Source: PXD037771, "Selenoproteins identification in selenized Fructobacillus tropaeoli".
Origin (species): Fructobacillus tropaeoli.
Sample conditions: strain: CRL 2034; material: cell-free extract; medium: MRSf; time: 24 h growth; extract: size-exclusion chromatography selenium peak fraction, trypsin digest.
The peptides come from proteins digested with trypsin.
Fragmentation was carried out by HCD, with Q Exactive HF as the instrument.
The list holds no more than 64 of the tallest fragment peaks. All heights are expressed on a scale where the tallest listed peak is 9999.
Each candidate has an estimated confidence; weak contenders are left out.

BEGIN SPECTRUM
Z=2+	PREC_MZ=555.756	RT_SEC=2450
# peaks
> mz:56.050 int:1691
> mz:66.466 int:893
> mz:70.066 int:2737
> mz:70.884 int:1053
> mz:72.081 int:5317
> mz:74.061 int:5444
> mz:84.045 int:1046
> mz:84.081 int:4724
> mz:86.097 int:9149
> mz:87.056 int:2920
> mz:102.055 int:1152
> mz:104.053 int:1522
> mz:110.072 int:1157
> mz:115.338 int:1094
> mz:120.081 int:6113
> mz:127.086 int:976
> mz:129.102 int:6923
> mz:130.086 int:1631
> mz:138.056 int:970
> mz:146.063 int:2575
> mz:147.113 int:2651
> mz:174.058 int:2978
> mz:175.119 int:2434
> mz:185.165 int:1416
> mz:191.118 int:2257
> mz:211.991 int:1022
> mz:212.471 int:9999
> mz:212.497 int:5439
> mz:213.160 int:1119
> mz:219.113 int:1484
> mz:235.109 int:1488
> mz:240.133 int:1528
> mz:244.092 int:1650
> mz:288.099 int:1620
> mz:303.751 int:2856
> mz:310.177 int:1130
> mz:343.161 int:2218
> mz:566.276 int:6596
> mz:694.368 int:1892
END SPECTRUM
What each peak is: 70.066 = immonium P, 84.045 = immonium E-18, 84.081 = immonium K-17, 87.056 = immonium N, 102.055 = immonium E, 104.053 = immonium M, 146.063 = a1, 174.058 = b1, 175.119 = y1, 288.099 = b2, 566.276 = y4, 694.368 = y5
Peptide: (ac)-MNEKPMYR
Confidence: high, 99%
Mods: acetylation on the N-terminus
Formula: C47H75N13O14S2
Calculated mass: 1109.4998 Da
Backbone bonds with an ion: 5 of 7
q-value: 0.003
Source protein: D-alanyl-D-alanine carboxypeptidase (DacC) (R53137_KAKDMLNK_01400, A0ABN9Z323)
Taxon: Fructobacillus tropaeoli